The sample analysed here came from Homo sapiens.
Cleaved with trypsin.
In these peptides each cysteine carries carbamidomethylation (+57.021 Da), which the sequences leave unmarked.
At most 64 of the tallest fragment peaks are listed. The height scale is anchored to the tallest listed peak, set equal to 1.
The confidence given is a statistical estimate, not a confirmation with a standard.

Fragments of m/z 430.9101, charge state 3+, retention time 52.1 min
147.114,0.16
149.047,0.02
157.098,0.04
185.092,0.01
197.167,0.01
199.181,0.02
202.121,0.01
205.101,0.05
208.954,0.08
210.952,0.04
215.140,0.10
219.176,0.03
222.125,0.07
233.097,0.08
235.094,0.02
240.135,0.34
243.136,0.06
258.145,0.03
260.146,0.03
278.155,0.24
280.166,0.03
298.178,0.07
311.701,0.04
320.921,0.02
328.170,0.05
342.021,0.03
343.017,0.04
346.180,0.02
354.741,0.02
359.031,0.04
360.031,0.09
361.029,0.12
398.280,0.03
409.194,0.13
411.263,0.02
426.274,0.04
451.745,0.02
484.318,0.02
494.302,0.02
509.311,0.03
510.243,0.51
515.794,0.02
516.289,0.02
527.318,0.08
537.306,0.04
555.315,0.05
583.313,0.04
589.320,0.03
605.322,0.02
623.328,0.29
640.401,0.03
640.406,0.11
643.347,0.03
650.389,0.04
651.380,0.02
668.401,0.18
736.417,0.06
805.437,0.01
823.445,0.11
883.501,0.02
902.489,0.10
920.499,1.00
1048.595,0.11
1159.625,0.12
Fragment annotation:
y1 +K: 147.114
y2 +M: 278.155
y3 +M: 409.194
y3(2+): 205.101
y4 +T: 510.243
y5 +L: 623.328
y6 +L: 736.417
y7 +S: 823.445
y8 +P: 920.499
y9 +K: 1048.595
y10(2+) +E: 589.320
b2 +IE: 243.136
b5 +KPS: 555.315
b6 +L: 668.401
y2-H2O: 260.146
y5-H2O: 605.322
y7-H2O: 805.437
y8-H2O: 902.489
y8-H2O(2+): 451.745
y9-H2O(2+): 515.794
y9-NH3(2+): 516.289
y10-H2O: 1159.625
b5-H2O: 537.306
b6-H2O: 650.389
b6-NH3: 651.380
a2: 215.140
a5: 527.318
a6: 640.406
int. PS-CO: 157.098
int. PS: 185.092
int. TM: 233.097
int. EK-H2O: 240.135
int. EK: 258.145
int. PSL-H2O: 280.166
int. PSL: 298.178
int. LTM-H2O: 328.170
int. LTM: 346.180
int. PSLL: 411.263
int. KPSL: 426.274
int. PSLLTM: 643.347
Best match: IEKPSLLTMMK (confidence 99%)
Theoretical neutral mass: 1289.7087 Da
Precursor error: -0.2 ppm
Intensity explained: 83%
Bonds covered: 10 of 10
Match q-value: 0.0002
Precursor neutral mass: 1289.708 Da
Residues the ladder does not order: none